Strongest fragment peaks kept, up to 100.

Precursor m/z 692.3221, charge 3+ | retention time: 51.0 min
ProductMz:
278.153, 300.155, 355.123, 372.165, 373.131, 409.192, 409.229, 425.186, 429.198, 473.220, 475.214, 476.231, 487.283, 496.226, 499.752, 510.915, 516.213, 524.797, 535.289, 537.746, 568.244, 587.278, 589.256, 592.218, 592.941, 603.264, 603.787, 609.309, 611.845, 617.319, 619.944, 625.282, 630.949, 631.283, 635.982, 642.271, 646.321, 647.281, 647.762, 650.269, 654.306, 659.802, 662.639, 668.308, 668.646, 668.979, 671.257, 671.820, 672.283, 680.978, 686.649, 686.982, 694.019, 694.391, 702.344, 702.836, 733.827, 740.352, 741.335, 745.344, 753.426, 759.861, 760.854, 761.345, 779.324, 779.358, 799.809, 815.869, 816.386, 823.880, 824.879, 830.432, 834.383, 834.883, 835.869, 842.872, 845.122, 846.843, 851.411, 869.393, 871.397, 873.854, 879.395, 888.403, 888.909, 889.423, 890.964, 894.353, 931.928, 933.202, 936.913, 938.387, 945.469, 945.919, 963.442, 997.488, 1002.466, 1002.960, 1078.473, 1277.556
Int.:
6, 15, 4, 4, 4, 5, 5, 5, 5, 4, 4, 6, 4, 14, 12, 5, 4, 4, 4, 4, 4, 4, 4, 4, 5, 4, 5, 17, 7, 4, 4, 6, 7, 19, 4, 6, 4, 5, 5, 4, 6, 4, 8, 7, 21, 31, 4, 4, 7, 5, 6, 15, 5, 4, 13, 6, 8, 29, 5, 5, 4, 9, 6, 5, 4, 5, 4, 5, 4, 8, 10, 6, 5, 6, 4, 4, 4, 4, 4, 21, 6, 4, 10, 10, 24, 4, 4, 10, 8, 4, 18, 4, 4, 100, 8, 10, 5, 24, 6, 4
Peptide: ALDEQDKYDKEM[Oxidation]LSM[Oxidation]VK [probable]
Modifications: oxidation on M12 and oxidation on M15; Molecular formula: C87H143N21O33S2; Precursor error: -7.4 ppm; Backbone bonds with an ion: 10 of 16; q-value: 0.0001; Order not fixed by the main ion series: K7-Y8, M12-K17
Peak identities:
300.155 b3
429.198 b4
473.220 b8-H2O^2
535.289 internal-KYDK
603.787 b10^2
630.949 y15^3
659.802 b11-NH3^2
668.308 b11^2
668.646 y16^3
668.979 y16^3 isotope
672.283 b6
686.649 p-NH3^3
702.344 y11^2
759.861 y12^2
823.880 y13^2
851.411 y7-H2O
869.393 y7
879.395 y14-H2O^2
888.403 y14^2
936.913 y15-H2O^2
945.919 y15^2
963.442 b8
997.488 y8
1002.466 y16^2
1078.473 b9

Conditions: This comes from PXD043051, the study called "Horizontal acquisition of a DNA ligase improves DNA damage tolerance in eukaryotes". The origin of the sample is Adineta vaga. Enzyme used for proteolysis: trypsin. The experiment used timsTOF Pro as its mass spectrometer.